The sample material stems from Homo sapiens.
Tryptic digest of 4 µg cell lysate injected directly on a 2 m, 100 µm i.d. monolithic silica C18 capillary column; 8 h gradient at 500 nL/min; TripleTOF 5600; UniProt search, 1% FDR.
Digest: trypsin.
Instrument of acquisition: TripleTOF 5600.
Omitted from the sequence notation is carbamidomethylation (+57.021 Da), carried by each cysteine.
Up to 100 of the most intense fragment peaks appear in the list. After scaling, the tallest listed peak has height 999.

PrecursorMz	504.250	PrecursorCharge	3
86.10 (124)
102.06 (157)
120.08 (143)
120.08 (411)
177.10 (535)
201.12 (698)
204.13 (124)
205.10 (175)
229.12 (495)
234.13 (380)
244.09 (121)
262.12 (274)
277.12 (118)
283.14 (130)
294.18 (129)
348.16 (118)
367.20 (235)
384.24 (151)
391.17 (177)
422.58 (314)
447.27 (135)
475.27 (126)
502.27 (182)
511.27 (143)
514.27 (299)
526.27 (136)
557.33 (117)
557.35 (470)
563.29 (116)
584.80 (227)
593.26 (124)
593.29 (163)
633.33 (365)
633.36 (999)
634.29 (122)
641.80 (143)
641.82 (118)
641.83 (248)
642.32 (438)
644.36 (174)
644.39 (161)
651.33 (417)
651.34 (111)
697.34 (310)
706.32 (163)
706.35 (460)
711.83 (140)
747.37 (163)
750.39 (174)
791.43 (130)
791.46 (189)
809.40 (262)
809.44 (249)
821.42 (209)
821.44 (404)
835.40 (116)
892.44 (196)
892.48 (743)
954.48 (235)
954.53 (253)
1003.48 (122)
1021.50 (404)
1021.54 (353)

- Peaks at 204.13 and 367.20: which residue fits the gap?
  The difference is 163.07, which corresponds to tyrosine (Y), residue mass 163.06.

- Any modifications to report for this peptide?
  No, none to report.

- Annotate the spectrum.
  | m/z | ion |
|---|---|
| 204.13 | y2 |
| 367.20 | y3 |
| 514.27 | y4 |
| 651.33 | y5 |
| 750.39 | y6 |
| 821.44 | y7 |
| 892.48 | y8 |
| 1021.50 | y9 |
| 511.27 | y9^2 |
| 584.80 | y10^2 |
| 641.82 | y11^2 |
| 229.12 | b2 |
| 634.29 | y5-17 |
| 1003.48 | y9-18 |
| 697.34 | y12-18^2 |
| 201.12 | a2 |
| 348.16 | FEA internal |
| 102.06 | imm(E) |
| 120.08 | imm(F) |

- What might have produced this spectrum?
  VENFEAAVHFYGK
How sure: 99%